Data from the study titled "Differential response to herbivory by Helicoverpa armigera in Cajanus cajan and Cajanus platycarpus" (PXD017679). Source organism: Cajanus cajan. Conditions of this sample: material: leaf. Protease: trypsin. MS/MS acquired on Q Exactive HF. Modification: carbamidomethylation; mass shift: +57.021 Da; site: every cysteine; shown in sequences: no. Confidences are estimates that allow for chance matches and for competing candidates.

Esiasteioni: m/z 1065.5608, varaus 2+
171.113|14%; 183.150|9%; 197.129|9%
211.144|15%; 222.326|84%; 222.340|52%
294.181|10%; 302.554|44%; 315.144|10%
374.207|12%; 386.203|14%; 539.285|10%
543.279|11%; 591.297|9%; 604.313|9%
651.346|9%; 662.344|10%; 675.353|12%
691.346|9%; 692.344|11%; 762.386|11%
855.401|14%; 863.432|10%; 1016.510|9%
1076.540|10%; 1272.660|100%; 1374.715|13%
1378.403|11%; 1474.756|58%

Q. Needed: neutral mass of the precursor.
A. Evaluating 2 × (m/z − 1.00728) gives 2129.107 Da.

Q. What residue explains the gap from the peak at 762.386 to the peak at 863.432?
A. The gap equals 101.046 and corresponds to threonine (T), which has a residue mass of 101.048.

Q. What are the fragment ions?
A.
294.181,y2
604.313,y4
675.353,y5
762.386,y6
863.432,y7
1076.540,y9
1272.660,y11
1474.756,y13
171.113,b2
543.279,b6
197.129,PV internal

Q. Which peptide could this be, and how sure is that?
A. GIVTDGITTPVVNTSAYFFK
Confidence: confident
Not ruled out: n/a